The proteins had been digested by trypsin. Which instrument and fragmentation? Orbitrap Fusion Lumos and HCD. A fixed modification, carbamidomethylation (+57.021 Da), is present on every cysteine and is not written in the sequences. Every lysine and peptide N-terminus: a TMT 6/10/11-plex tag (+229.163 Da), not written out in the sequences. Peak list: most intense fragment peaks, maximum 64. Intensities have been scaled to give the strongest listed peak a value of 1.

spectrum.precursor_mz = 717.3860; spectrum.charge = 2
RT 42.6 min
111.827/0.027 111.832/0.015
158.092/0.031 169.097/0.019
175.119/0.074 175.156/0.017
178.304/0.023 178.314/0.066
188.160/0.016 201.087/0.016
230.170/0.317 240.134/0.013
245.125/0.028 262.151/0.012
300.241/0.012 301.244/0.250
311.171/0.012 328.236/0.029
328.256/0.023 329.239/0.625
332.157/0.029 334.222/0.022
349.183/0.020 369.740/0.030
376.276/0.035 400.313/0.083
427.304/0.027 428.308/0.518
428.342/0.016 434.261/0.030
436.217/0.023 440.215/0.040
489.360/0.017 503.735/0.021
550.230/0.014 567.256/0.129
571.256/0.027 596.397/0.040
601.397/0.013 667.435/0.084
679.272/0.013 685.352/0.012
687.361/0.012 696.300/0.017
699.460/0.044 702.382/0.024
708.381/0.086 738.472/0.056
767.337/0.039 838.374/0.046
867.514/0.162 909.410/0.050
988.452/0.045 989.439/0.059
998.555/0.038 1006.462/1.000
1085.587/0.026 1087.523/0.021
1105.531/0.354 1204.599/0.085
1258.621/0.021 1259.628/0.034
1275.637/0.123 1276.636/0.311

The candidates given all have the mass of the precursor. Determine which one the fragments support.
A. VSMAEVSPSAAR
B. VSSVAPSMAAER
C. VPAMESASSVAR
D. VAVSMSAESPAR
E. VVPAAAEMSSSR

VVPAAAEMSSSR, listed as E. In terms of matched b and y ions, the counts are 4 for A, 4 for B, 4 for C, 4 for D and 20 for E.

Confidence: 0.99
Matched peaks: 175.119 -> y1+, 262.151 -> y2+, 349.183 -> y3+, 436.217 -> y4+, 567.256 -> y5+, 696.300 -> y6+, 767.337 -> y7+, 838.374 -> y8+, 909.410 -> y9+, 1006.462 -> y10+, 503.735 -> y10++, 1105.531 -> y11+, 329.239 -> b1+, 428.308 -> b2+, 596.397 -> b4+, 667.435 -> b5+, 738.472 -> b6+, 867.514 -> b7+, 998.555 -> b8+, 1085.587 -> b9+, 158.092 -> y1-NH3+, 245.125 -> y2-NH3+, 332.157 -> y3-NH3+, 550.230 -> y5-NH3+, 679.272 -> y6-NH3+, 988.452 -> y10-H2O+, 989.439 -> y10-NH3+, 1087.523 -> y11-H2O+, 301.244 -> a1+, 400.313 -> a2+, 708.381 -> prec-H2O++, 169.097 -> int PA, 201.087 -> int AE, 240.134 -> int PAA, 311.171 -> int PAAA, 440.215 -> int PAAAE, 571.256 -> int PAAAEM, 230.170 -> cleaved tag